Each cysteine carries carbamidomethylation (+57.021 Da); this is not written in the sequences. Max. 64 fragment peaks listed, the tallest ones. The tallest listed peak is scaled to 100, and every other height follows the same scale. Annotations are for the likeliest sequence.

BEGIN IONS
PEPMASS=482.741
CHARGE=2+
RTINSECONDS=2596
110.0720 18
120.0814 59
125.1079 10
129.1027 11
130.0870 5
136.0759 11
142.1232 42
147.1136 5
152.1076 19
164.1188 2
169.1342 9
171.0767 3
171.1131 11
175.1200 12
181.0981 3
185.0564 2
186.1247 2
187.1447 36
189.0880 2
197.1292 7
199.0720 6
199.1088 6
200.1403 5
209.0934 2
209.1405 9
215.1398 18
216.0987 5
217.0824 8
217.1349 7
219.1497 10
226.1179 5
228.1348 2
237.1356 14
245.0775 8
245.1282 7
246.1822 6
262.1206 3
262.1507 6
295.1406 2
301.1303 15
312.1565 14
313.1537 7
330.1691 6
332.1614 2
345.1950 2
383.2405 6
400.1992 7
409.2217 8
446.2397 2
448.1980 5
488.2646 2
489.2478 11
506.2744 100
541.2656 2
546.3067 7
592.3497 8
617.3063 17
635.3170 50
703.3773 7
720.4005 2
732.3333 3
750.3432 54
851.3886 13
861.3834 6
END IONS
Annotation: y1 +R (175.1200), y2 +S (262.1507), y3 +F (409.2217), y4 +P (506.2744), y5 +E (635.3170), y6 +D (750.3432), y7 +T (851.3886), b2 +LT (215.1398), b3 +D (330.1691), y2-NH3 (245.1282), y4-H2O (488.2646), y4-NH3 (489.2478), y5-H2O (617.3063), y6-H2O (732.3333), b2-H2O (197.1292), b3-H2O (312.1565), a2 (187.1447), internal TD-CO (189.0880), internal TD-H2O (199.0720), internal TD (217.0824), internal DE (245.0775), internal PFS (332.1614), immonium F (120.0814)
Proposed sequence: LTDEPFSR
Estimated probability: 99%
Mods: none; Elemental formula: C42H65N11O15; Calculated monoisotopic mass: 963.4662 Da; Matched intensity: 60%; Backbone bonds with an ion: 7 of 7; From protein: RING-type E3 ubiquitin-protein ligase PPIL2 (PPIL2, Q13356); Position in protein: 145-152; Precursor neutral mass: 963.467 Da; Order not fixed by the main ion series: none

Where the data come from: The sample analysed here came from Homo sapiens. Peptides were fragmented with HCD.